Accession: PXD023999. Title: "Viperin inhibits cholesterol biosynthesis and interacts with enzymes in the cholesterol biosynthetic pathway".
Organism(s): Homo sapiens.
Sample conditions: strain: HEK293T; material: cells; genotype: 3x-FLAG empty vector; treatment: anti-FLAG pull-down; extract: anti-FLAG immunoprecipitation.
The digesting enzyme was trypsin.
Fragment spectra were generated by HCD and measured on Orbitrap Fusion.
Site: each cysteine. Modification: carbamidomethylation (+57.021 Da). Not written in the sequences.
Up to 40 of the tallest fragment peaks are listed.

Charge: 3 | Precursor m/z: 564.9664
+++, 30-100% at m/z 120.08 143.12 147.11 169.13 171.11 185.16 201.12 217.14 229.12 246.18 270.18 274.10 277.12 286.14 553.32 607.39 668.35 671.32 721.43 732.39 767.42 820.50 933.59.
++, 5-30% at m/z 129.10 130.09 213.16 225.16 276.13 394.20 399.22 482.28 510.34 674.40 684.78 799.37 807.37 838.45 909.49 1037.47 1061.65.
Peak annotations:
| m/z | ion |
|---|---|
| 482.28 | y4 |
| 553.32 | y5 |
| 668.35 | y6 |
| 671.32 | b7 |
| 767.42 | y7 |
| 838.45 | y8 |
| 909.49 | y9 |
Call: CPSIAAAIAAVN(+0.98)ALHGR
Reliability: 0.90
Mods: deamidation on N12
Chemical formula: C72H121N23O22S
Calculated monoisotopic mass: 1691.8777 Da
Bonds covered: 7 of 16
Source protein: RNA-binding protein 39 (RBM39, Q14498)
Protein's organism: Homo sapiens
Measured neutral mass: 1691.877 Da
Order not fixed by the main ion series: C1-A7, L14-R17